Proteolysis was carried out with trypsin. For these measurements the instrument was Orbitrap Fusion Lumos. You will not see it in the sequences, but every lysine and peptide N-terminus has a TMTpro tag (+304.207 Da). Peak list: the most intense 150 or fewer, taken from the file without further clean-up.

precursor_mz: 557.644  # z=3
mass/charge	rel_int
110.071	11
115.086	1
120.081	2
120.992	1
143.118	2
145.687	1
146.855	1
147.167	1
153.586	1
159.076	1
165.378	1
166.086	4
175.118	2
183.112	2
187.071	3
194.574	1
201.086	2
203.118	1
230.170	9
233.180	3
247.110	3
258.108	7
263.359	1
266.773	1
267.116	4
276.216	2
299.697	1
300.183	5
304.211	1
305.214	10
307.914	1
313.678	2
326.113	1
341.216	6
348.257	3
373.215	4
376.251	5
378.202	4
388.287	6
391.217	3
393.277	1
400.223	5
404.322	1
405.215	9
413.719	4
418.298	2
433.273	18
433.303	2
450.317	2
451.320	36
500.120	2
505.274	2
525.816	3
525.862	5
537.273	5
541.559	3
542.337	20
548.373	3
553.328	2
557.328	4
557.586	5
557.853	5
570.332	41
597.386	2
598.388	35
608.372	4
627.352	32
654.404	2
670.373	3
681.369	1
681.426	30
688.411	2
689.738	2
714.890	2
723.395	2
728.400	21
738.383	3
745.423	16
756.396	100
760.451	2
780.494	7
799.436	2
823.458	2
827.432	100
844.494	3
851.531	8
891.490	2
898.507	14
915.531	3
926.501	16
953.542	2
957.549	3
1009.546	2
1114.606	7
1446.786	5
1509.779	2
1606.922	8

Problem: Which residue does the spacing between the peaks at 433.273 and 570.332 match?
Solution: Gap of 137.059 observed, consistent with residue mass 137.059 for histidine (H).

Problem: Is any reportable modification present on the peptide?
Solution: Yes, list oxidation on M8.

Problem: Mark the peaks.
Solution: 110.07 -> imm. H, 120.08 -> imm. F, 159.08 -> internal-GE-CO, 187.07 -> internal-GE, 201.09 -> internal-EA, 247.11 -> internal-VM(ox), 258.11 -> internal-GEA, 299.70 -> y2 2+, 305.21 -> intact tag, 341.22 -> y3-CH4SO 2+, 348.26 -> a1, 373.22 -> y3 2+, 376.25 -> b1, 405.22 -> b6-H2O 2+, 433.27 -> b2, 451.32 -> y1, 537.27 -> b8 2+, 542.34 -> a3, 570.33 -> b3, 598.39 -> y2, 627.35 -> b4, 681.43 -> y3-CH4SO, 728.40 -> y3-NH3, 738.38 -> b5-H2O, 745.42 -> y3, 756.40 -> b5, 780.49 -> y4-CH4SO, 799.44 -> a6, 827.43 -> b6, 844.49 -> y4, 851.53 -> y5-CH4SO, 898.51 -> y5-NH3, 915.53 -> y5, 926.50 -> b7

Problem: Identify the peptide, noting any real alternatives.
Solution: AGHGEAVM(ox)FK
Chance of being right: 0.99

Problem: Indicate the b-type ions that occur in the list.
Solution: b1, b2, b3, b4, b5, b6, b7 and b8.

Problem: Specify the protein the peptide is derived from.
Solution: Protein-arginine deiminase type-2 (Padi2, Q08642), residues 515 to 524.